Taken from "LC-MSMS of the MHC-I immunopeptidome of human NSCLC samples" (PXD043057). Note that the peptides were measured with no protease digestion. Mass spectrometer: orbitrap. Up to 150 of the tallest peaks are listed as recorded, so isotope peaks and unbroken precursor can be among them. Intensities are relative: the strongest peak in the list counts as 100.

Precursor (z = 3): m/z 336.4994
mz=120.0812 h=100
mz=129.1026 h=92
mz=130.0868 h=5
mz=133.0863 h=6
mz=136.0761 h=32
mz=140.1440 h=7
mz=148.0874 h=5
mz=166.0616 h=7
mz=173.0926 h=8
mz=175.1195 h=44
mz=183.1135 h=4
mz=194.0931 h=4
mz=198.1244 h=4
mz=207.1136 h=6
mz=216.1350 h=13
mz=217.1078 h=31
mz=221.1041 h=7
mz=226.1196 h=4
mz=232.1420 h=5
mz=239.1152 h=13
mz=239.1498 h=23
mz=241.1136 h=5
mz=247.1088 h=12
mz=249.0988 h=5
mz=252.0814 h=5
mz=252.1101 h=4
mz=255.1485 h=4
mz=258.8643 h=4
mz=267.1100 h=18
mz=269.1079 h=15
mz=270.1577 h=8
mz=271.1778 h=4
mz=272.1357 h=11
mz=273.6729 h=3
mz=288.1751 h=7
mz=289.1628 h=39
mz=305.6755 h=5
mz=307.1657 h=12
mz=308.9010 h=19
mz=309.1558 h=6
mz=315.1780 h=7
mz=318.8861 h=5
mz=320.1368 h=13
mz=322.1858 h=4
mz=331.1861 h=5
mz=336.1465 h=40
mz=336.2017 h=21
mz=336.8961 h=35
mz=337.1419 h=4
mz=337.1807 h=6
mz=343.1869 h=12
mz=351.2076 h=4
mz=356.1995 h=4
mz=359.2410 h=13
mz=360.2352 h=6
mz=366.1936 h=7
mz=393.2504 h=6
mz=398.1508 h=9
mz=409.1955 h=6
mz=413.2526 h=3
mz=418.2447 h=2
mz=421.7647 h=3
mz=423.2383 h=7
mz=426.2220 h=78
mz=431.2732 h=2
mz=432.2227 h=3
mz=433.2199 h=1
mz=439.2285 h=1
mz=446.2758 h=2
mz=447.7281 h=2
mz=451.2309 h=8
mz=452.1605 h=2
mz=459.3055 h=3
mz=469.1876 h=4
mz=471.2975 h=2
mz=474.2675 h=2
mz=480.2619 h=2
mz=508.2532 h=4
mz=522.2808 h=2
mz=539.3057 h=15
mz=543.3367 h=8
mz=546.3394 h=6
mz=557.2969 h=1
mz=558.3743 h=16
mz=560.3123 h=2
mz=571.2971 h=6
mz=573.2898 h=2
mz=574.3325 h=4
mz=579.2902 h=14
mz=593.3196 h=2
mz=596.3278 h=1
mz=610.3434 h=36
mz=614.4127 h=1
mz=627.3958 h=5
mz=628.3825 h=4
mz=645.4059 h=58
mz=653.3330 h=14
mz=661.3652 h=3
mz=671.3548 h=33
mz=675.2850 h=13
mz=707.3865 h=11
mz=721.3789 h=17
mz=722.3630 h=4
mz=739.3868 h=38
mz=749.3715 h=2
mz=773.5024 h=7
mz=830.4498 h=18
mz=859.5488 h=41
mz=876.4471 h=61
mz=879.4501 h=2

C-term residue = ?
The residue is arginine (R).

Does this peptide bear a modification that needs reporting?
No, none to report.

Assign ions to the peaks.
175.1195 y1 +R, 289.1628 y2 +N, 426.2220 y3 +H, 539.3057 y4 +L, 270.1577 y4 2+, 610.3434 y5 +A, 305.6755 y5 2+, 739.3868 y6 +E, 876.4471 y7 +H, 269.1079 b2 +MH, 398.1508 b3 +E, 469.1876 b4 +A, 272.1357 y2-NH3, 409.1955 y3-NH3, 522.2808 y4-NH3, 593.3196 y5-NH3, 721.3789 y6-H2O, 722.3630 y6-NH3, 241.1136 a2, 322.1858 internal-ALH, 451.2309 internal-HEAL

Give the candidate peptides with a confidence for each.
{"MHEALHNR": "confident"}

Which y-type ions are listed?
y1, y2, y3, y4, y5, y6 and y7.

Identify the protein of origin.
Immunoglobulin heavy constant gamma 3 (IGHG3, P01860), residues 358 to 365.

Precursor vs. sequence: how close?
The m/z should be 336.4995 in theory, so the error is -0.3 ppm.